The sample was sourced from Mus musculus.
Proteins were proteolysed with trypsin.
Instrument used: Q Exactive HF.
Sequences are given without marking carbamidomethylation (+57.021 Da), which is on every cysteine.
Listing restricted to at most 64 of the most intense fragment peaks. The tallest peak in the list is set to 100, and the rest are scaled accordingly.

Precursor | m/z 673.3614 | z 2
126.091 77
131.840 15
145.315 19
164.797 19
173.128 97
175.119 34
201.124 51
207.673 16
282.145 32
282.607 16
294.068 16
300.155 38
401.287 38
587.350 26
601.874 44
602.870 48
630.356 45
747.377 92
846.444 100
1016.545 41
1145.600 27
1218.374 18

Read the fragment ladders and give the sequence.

The neutral mass is 1344.708 Da for the 2+ precursor at m/z 673.3614.

y ions: C-terminus first, starting mass water plus a proton (19.018):
y1 175.119: +156.101 = R
y3 401.287: +226.168 = maybe L/I + L/I
y(n) 587.350: +186.063 = a gap that fits W, or A + D, or E + G (order open)
y(n) 747.377: +160.027 = C(+57.02)
y(n) 846.444: +99.067 = V
y(n) 1016.545: +170.101 = a gap that fits A + V, or G + L/I (order open)
y(n) 1145.600: +129.055 = E
Remaining mass between the last y ion and MH+: 200.12 = a gap that fits L/I + S, or T + V (order open)

That gives <200.12>E<170.101>VC<186.063><226.168>R; these steps do not settle the rest.

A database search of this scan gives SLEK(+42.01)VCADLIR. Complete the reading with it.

200.12 Da is SL, whose residues add up to 200.116.
170.101 Da is K(+42.01), whose residues add up to 170.106.
186.063 Da is AD, whose residues add up to 186.064.
226.168 Da is LI, whose residues add up to 226.168.
The whole peptide comes to 1344.707 Da, against 1344.708 measured.

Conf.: 99%
Fragment assignments: {"175.12": "y1", "401.29": "y3", "587.35": "y5", "747.38": "y6", "846.44": "y7", "1016.55": "y8", "1145.60": "y9", "201.12": "b2", "173.13": "a2", "282.15": "int(EK(+42.01)-18)", "300.16": "int(EK(+42.01))", "126.09": "imm. K(ac)-17"}